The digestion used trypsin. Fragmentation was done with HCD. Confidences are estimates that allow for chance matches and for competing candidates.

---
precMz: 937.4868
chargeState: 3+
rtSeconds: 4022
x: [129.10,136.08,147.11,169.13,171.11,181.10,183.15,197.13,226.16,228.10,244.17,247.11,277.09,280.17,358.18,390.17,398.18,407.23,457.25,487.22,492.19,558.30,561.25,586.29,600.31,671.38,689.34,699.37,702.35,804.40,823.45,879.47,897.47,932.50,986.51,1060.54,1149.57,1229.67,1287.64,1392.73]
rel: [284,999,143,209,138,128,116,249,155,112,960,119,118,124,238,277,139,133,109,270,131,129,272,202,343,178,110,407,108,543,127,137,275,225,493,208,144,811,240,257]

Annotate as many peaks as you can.
y1 +K at 147.11, y2 +P at 244.17, y3 +Y at 407.23, y6 +PYH at 804.40, y7 +K at 932.50, y10 +PTV at 1229.67, y11 +Y at 1392.73, b2 +VP at 197.13, b4 +IM[+15.9949] at 457.25, b5 +E at 586.29, b6 +L at 699.37, b8 +PT at 897.47, b9 +Y at 1060.54, y1-H2O at 129.10, y2-H2O at 226.16, y9-NH3++ at 558.30, b8-H2O at 879.47, b12-H2O at 1287.64, a2 at 169.13, a6 at 671.38, internal M[+15.9949]E at 277.09, internal PIM[+15.9949] at 358.18, internal IM[+15.9949]E at 390.17, internal PYH at 398.18, internal PIM[+15.9949]E at 487.22, internal PYHY at 561.25, internal PIM[+15.9949]EL at 600.31, Imm-Y at 136.08

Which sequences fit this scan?
VPIM[+15.9949]ELPTYTGSIYPTVKPYHYPK (0.98)